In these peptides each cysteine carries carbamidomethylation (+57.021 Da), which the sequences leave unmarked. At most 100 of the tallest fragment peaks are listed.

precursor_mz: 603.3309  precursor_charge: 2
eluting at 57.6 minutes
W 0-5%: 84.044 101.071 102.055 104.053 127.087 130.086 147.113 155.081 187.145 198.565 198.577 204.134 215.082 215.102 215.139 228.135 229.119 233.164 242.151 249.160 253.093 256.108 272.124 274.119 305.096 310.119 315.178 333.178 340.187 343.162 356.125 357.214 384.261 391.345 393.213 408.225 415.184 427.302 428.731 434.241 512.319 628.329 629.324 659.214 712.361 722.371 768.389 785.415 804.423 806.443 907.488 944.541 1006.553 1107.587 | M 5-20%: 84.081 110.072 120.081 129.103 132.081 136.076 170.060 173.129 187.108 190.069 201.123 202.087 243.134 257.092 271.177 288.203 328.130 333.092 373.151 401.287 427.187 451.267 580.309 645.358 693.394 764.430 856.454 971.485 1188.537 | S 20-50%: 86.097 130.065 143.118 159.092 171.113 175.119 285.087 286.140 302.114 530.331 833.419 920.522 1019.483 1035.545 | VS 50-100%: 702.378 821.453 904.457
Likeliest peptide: GLDVGAIEYIR 99%
Mods: none | Formula: C54H88N14O17 | Precursor error: +1.7 ppm | Backbone bonds with an ion: 9 of 10 | Order taken from the database: G1-L2
Annotated peaks:
| m/z | ion |
|---|---|
| 84.044 | imm(E-H2O) |
| 86.097 | imm(L/I) |
| 102.055 | imm(E) |
| 136.076 | imm(Y) |
| 143.118 | a2 |
| 171.113 | b2 |
| 175.119 | y1 |
| 228.135 | int. VGA |
| 242.151 | int. GAI |
| 271.177 | y2-NH3 |
| 272.124 | int. DVG |
| 286.140 | b3 |
| 288.203 | y2 |
| 343.162 | int. DVGA |
| 434.241 | y3-NH3 |
| 451.267 | y3 |
| 580.309 | y4 |
| 693.394 | y5 |
| 764.430 | y6 |
| 804.423 | y7-NH3 |
| 821.453 | y7 |
| 920.522 | y8 |
| 1035.545 | y9 |
Another precursor seems to contribute: WDAMGDELLR (2+, m/z 603.29): b2 302.114, b3 373.151, y3 401.287, y4 530.331, y5 645.358, y6 702.378, y7 833.419, y8 904.457, y9 1019.483

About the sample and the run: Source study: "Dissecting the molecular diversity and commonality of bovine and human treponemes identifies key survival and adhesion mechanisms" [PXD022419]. Sample details: organism: Treponema phagedenis; material: cell pellet. The sample was digested using trypsin. Instrument for these spectra: Q Exactive.